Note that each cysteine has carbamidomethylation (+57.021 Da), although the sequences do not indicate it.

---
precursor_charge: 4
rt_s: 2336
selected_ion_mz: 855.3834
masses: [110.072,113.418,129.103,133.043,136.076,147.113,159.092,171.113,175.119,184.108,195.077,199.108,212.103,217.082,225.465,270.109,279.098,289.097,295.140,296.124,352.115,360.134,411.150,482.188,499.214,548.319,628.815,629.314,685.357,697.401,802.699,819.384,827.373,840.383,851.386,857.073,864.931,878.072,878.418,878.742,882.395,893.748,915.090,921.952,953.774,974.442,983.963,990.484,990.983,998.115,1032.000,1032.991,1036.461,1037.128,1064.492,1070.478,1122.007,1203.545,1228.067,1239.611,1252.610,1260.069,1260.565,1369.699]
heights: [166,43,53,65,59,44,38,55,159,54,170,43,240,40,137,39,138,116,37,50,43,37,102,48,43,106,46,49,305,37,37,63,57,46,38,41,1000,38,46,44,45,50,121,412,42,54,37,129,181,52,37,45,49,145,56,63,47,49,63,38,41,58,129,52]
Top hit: NPTDACQLNYDM[Oxidation]HNPFDICAASYRPIYR
Chance of being right: 0.90
Other candidates: none found
Mods: oxidation on M12
Elemental formula: C147H216N42O47S3
Calculated mass: 3417.4965 Da
Mass error: +2.3 ppm
Backbone bonds with an ion: 11 of 27
Observed mass: 3417.504 Da
Labelled peaks: 110.072 imm. H; 133.043 imm. C(cam); 136.076 imm. Y; 171.113 PT-CO internal; 175.119 y1; 184.108 a2; 195.077 b2-NH3; 199.108 PT internal; 212.103 b2; 217.082 TD internal; 279.098 YD internal; 289.097 CQ internal; 295.140 b3-H2O; 296.124 b3-NH3; 360.134 ACQ internal; 411.150 b4-NH3; 482.188 b5-NH3; 499.214 b5; 548.319 y4; 628.815 y10 2+; 629.314 y10 2+ 13C; 685.357 y11 2+; 840.383 y20 3+; 864.931 y14 2+; 878.072 y21 3+; 921.952 y15 2+; 990.484 y16 2+; 990.983 y16 2+ 13C; 1228.067 y20-CH4SO 2+; 1260.069 y20 2+; 1260.565 y20 2+ 13C; 1369.699 y11

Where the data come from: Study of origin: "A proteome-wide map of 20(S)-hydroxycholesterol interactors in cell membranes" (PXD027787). Species sampled: Mus musculus. A biotinylated, photoreactive chemoproteomics probe mimicking the osteogenic oxysterol 20(S)-hydroxycholesterol was used to map its protein interactors in membranes of living mouse fibroblasts. Probe pulldowns with competition by 20(S)-hydroxycholesterol and related sterols were quantified by TMT multiplexing or label-free analysis. Conditions of this sample: strain: NIH3T3; material: cell lysate; extract: biotinylated 20(S)-hydroxycholesterol probe pulldown. Proteolysis: trypsin. MS2 fragmentation method: HCD.